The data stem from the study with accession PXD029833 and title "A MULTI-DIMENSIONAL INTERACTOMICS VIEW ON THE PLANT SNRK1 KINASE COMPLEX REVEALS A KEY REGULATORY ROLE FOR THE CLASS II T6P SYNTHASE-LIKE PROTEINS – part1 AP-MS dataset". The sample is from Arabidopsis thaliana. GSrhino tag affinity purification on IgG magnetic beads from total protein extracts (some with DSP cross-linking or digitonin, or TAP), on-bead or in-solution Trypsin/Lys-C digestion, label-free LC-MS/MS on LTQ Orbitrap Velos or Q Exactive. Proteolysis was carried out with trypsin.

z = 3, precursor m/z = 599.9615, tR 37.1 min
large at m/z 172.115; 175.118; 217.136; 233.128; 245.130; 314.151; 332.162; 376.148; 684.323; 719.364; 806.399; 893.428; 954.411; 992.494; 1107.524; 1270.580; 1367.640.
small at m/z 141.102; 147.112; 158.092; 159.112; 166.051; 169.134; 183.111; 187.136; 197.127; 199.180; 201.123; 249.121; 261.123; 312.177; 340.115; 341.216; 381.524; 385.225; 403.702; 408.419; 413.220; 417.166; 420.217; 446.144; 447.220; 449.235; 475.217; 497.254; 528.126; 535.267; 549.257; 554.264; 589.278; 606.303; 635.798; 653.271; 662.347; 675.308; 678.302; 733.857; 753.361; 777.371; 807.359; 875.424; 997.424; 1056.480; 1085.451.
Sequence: MLSVPYDVSSGGGVHHR (prob. 99%)
Elemental formula: C77H120N24O24S
Monoisotopic mass: 1796.8628 Da
Bonds covered: 12 of 16
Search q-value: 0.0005
Precursor neutral mass: 1796.863 Da
Peptide ends: one end was not made by the enzyme
Ions assigned:
158.092: y1-NH3
169.134: internal-VP-CO
175.118: y1
183.111: internal-LS-H2O
197.127: internal-VP
201.123: internal-LS
217.136: a2
233.128: internal-PY-CO
245.130: b2
261.123: internal-PY
312.177: y2
314.151: b3-H2O
332.162: b3
376.148: internal-PYD
403.702: y8²⁺
413.220: b4-H2O
447.220: y9²⁺
449.235: y3
475.217: internal-VPYD
554.264: y11²⁺
635.798: y12²⁺
662.347: y6
684.323: y13²⁺
719.364: y7
733.857: y14²⁺
777.371: y15²⁺
806.399: y8
875.424: y9-H2O
893.428: y9
1107.524: y11
1270.580: y12
1367.640: y13